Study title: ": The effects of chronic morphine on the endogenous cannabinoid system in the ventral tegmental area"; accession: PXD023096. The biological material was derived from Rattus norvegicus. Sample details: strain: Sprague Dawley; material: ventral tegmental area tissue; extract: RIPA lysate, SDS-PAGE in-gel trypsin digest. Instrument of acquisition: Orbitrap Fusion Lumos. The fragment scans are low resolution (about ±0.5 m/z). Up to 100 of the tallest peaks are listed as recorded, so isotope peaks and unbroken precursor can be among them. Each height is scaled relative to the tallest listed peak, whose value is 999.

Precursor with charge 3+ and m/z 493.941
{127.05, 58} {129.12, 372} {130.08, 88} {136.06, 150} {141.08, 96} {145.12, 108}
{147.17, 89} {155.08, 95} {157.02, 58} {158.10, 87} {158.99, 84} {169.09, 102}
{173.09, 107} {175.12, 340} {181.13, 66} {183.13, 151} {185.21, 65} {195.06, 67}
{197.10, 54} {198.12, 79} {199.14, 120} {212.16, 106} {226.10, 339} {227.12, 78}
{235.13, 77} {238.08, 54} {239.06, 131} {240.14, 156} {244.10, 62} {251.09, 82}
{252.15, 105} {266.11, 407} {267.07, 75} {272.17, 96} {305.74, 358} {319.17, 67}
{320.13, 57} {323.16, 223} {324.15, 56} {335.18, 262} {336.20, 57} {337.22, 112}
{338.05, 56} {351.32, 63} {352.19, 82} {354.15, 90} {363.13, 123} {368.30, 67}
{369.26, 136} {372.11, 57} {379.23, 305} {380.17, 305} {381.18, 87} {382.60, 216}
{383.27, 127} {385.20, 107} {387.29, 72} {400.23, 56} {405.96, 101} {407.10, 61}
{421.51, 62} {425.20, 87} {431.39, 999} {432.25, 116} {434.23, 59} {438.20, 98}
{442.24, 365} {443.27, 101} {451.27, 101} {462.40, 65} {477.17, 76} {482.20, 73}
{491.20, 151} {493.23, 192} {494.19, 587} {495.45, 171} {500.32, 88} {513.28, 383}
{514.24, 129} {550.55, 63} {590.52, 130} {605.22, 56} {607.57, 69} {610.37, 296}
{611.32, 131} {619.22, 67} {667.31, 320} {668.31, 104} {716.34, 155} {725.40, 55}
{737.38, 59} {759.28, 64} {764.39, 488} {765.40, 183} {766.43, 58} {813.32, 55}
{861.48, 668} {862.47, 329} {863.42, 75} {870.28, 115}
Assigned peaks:
mz,ion
141.08,a2
158.10,y1-17
169.09,b2
175.12,y1
238.08,a3
266.11,b3
305.74,y6^2
335.18,a4
363.13,b4
385.20,y3
425.20,y4-17
431.39,y9^2
442.24,y4
443.27,y4+i
491.20,b5
513.28,y5
514.24,y5+i
610.37,y6
611.32,y6+i
619.22,b6
667.31,y7
668.31,y7+i
716.34,b7
764.39,y8
765.40,y8+i
813.32,b8
861.48,y9
862.47,y9+i
Sequences that fit: {"(-nh3)-QGPPQKPPGPAGPIR": "very high, 99%"}
PTMs: ammonia loss on the N-terminus; Formula: C67H106N20O18; Theoretical neutral mass: 1478.7994 Da; Source protein: Synapsin-1 (Syn1, P09951); Protein's organism: Rattus norvegicus; Observed mass: 1478.801 Da